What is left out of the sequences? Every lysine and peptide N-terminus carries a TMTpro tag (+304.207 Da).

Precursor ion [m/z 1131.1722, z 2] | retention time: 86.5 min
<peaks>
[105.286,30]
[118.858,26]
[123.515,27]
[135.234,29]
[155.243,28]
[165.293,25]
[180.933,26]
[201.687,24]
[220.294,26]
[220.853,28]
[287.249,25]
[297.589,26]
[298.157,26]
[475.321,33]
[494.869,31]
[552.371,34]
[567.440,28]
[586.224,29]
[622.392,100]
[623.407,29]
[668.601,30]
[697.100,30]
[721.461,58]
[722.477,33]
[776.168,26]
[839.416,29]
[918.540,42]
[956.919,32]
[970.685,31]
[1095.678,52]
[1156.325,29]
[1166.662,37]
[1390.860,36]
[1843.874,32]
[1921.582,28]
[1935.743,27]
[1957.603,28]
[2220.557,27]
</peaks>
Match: GIFVQSVMPYLVATK
P(correct): 99%
Monoisotopic mass: 2260.3150 Da; Cleavages seen: 7 of 14; Precursor neutral mass: 2260.330 Da
Peaks accounted for:
mz,ion
475.321,b2
552.371,y2
622.392,b3
623.407,y3
721.461,b4
722.477,y4
918.540,b6-H2O
1095.678,y7
1166.662,b8

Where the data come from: Sample organism: Mus musculus. The study examines how protein solubility (the insoluble proteome) changes in mouse white adipose tissue with aging. Soluble and insoluble tissue fractions were labeled with 18-plex TMT, pooled into one mix, and analyzed as a series of basic pH reverse phase fractions. Sample details: run type: fraction series; material: white adipose tissue; fraction: basic pH reverse phase fraction 26. enzyme=trypsin. The fragmentation method was HCD, and the measurements were made on Q Exactive HF.